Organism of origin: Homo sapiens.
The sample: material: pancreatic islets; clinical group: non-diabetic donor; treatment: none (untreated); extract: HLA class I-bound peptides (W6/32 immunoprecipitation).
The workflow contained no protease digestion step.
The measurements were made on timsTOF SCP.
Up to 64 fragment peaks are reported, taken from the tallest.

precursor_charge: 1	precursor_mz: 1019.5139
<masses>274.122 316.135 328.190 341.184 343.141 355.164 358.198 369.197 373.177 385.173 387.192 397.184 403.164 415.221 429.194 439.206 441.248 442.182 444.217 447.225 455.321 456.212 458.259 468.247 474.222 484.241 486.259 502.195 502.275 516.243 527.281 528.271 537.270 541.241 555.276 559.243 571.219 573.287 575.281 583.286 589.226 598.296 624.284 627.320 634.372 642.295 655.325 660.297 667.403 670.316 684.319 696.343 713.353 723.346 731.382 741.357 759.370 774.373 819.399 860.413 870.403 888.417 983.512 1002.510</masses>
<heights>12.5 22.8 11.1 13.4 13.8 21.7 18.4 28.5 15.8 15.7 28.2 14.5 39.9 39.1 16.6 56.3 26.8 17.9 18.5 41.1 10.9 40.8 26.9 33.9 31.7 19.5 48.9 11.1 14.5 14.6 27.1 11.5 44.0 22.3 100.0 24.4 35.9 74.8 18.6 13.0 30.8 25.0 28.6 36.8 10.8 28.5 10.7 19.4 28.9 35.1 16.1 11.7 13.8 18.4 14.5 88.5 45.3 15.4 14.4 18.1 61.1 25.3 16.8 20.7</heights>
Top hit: SLVDASWEL (near certain, 99%)
Chemical formula: C46H70N10O16
Precursor error: +9.3 ppm
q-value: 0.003
Protein's organism: Homo sapiens
Residues the ladder does not order: S1-L2, V3-D4
Ion assignments:
555.276: b6-18
741.357: b7-18
573.287: b6
870.403: b8-18
486.259: b5
759.370: b7
447.225: y3
403.164: internal SWE
415.221: b4
468.247: b5-18
458.259: a5
888.417: b8
860.413: a8
373.177: internal VDAS
516.243: y4-18
731.382: a7
819.399: y7
328.190: internal LVD